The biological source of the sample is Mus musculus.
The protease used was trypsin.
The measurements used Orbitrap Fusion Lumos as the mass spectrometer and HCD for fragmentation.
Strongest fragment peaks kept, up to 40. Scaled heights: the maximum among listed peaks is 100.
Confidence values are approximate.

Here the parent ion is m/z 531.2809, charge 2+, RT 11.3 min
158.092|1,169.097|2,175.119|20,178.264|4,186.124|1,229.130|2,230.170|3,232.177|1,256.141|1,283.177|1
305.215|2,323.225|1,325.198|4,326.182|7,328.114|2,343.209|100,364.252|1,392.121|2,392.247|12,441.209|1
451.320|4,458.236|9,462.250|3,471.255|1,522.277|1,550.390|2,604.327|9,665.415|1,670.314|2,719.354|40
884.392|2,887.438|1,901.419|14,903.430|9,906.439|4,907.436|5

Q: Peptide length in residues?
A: Peptide length = 7 residues.

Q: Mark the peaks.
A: 175.119 y1 +R | 343.209 y3 +PA | 458.236 y4 +D | 670.314 y6 +PD | 392.247 b1 +[TMTpro]-S | 604.327 b3 +PD | 719.354 b4 +D | 887.438 b6 +PA | 158.092 y1-17 | 229.130 y2-17 | 325.198 y3-18 | 326.182 y3-17 | 441.209 y4-17 | 364.252 a1 | 522.277 prec-18^2+ | 169.097 internal-PA | 328.114 internal-PDD | 305.215 tag ion

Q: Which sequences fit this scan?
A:
- [TMTpro]-SPDDPAR, 0.98

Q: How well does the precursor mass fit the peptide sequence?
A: With a calculated m/z of 531.2810, the error comes to -0.1 ppm.

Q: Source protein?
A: Beta-enolase (Eno3, P21550), residues 263 to 269.

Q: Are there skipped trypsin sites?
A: No site was missed.

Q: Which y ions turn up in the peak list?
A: y1, y3, y4 and y6.